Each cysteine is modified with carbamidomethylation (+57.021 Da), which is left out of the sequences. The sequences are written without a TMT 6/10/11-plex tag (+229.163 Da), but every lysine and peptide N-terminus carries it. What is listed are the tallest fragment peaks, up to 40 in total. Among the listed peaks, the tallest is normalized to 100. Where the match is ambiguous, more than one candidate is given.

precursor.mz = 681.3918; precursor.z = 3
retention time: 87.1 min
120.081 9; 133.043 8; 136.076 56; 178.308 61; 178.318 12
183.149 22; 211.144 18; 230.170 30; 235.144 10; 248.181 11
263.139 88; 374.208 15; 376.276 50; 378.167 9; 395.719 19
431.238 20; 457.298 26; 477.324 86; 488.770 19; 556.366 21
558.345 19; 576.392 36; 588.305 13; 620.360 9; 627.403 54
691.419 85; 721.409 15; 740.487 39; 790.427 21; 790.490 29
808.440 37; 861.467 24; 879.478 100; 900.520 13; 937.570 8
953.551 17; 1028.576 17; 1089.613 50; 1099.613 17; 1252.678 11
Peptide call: NLTYSAPLYVDVTK (99%)
PTMs: only the fixed ones
Formula: C89[13C]8H154N18[15N]2O27
Theoretical neutral mass: 2041.1501 Da
Precursor error: +1.7 ppm
Matched intensity: 72%
Cleavages seen: 11 of 13
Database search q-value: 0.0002
Measured neutral mass: 2041.154 Da
Order taken from the database: N1-L2, P7-L8
Ions assigned: 136.076 imm. Y, 183.149 int PL-28, 211.144 int PL, 230.170 whole tag, 235.144 int YV-28, 263.139 int YV, 374.208 int PLY, 376.276 y1, 378.167 int YVD, 457.298 b2, 477.324 y2, 558.345 b3, 576.392 y3, 588.305 int PLYVD, 691.419 y4, 721.409 b4, 790.427 b5-18, 790.490 y5, 808.440 b5, 861.467 b6-18, 879.478 b6, 953.551 y6, 1089.613 b8, 1252.678 b9

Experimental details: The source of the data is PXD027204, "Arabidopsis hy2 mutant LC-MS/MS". Species sampled: Arabidopsis thaliana. Conditions of this sample: strain: Col-4; material: seedlings; genotype: wild type; medium: half-strength Murashige and Skoog, 1% sucrose, agar; fraction: 5. The digesting enzyme was trypsin. Instrument = Orbitrap Fusion Lumos; fragmentation = HCD.